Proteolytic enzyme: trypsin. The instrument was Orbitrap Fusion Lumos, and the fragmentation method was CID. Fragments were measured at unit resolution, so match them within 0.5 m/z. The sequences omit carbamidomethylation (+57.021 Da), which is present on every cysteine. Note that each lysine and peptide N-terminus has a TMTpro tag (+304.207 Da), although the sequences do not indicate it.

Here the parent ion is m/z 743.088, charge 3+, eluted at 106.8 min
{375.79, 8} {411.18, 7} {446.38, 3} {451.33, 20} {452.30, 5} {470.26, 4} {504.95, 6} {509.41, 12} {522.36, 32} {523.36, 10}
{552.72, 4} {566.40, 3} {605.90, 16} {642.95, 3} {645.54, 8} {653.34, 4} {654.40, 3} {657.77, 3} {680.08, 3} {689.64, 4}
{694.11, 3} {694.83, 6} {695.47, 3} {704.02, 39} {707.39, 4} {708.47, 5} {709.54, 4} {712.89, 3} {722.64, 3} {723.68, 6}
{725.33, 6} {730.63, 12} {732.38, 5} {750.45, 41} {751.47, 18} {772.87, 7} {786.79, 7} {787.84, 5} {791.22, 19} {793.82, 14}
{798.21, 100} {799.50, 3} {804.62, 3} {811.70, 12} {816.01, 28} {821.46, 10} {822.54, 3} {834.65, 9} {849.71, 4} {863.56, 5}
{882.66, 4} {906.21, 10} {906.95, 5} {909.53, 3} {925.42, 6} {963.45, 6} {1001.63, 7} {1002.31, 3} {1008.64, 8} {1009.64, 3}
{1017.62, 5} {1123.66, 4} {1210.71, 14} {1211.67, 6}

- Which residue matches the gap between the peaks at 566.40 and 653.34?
  They sit 86.94 apart, and that matches serine (S) (residue mass 87.03).

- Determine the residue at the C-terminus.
  Lysine, written K.

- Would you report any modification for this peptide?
  Modifications to report: none.

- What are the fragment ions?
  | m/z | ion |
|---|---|
| 451.33 | y1 |
| 566.40 | y2 |
| 653.34 | y3 |
| 750.45 | y4 |
| 375.79 | y4(2+) |
| 821.46 | y5 |
| 1017.62 | y7 |
| 509.41 | y7(2+) |
| 909.53 | b6 |
| 1008.64 | b7 |
| 1123.66 | b8 |
| 1210.71 | b9 |
| 605.90 | b9(2+) |
| 704.02 | b11(2+) |
| 730.63 | b12-H2O(2+) or y12-NH3(2+) |
| 452.30 | y1 M+1 |
| 1009.64 | b7 M+1 |
| 1211.67 | b9 M+1 |

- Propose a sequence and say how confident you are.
  LSVFSAVDSPVAPSDK
Estimated probability: 99%
Also possible: none found

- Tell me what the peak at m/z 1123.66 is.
  m/z 1123.66 is due to b8, that is, the first 8 residues (LSVFSAVD), charge 1+.

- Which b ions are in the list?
  b6, b7, b8, b9 and b11.

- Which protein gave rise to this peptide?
  Presequence protease, mitochondrial (Pitrm1, A0A0G2K6D5), residues 955 to 970.